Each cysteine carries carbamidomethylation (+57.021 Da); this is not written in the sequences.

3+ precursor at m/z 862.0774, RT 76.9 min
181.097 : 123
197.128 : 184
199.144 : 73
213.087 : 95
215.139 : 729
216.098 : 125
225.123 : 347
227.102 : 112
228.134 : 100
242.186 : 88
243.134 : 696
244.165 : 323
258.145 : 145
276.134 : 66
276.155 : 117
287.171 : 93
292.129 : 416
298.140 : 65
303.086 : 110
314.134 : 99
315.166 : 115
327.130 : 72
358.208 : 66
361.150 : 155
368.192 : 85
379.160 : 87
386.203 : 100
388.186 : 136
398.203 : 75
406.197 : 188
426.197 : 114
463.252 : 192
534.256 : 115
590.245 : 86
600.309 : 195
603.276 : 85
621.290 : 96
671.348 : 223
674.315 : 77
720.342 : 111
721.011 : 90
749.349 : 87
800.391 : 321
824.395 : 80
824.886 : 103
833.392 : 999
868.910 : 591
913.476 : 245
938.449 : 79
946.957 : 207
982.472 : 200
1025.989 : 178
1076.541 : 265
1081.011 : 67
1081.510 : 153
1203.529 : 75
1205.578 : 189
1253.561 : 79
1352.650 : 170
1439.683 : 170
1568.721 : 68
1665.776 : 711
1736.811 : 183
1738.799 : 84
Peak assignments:
mz,ion
463.252,y5
600.309,y6 +H
671.348,y7 +A
800.391,y8 +E
913.476,y9 +I
1076.541,y10 +Y
1205.578,y11 +E
1352.650,y12 +F
1439.683,y13 +S
720.342,y13^2
1568.721,y14 +E
1665.776,y15 +P
833.392,y15^2
1736.811,y16 +A
868.910,y16^2
946.957,y18^2 +GV
982.472,y19^2 +A
1025.989,y20^2 +S
243.134,b2 +(ac)-SL
406.197,b3 +Y
534.256,b4 +Q
621.290,b5 +S
749.349,b7 +AG
287.171,y3-H2O
824.886,y15-NH3^2
938.449,y18-NH3^2
225.123,b2-H2O
388.186,b3-H2O
603.276,b5-H2O
674.315,b6-H2O
215.139,a2
216.098,internal-QS
227.102,internal-PE
228.134,internal-AGV
292.129,internal-YQ
298.140,internal-APE
314.134,internal-PES
315.166,internal-SAGV
361.150,internal-YQS-H2O
379.160,internal-YQS
590.245,internal-PESFE
Best candidate: (ac)-SLYQSAGVAPESFEYIEAHGTGTK (confident)
Modified residues: acetylation on the N-terminus; Molecular formula: C115H170N28O40; Cleavages seen: 18 of 23; Taxon: Homo sapiens; Observed mass: 2583.210 Da; Residues the ladder does not order: S1-L2, G20-K24

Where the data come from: The analysed material came from Homo sapiens. The study maps TNF-alpha signaling in A549 human lung carcinoma cells using SILAC-based quantitative proteomics: a phosphoproteome time course, ubiquitin remnant (diGly) profiling after 5 and 15 min TNF-alpha, and temporal pull-downs of the FLAG-TNF receptor signaling complex. A further SILAC pull-down compares the complex after SPATA2 knockdown with control siRNA. Each run holds a mix of SILAC-labelled conditions. Experimental condition: strain: A549; material: cells; treatment: TNF-alpha; extract: FLAG-TNF receptor complex pull-down, in-gel digestion; method: SILAC labelling; fraction: 1. Proteins were digested with trypsin. The spectra were recorded with HCD fragmentation.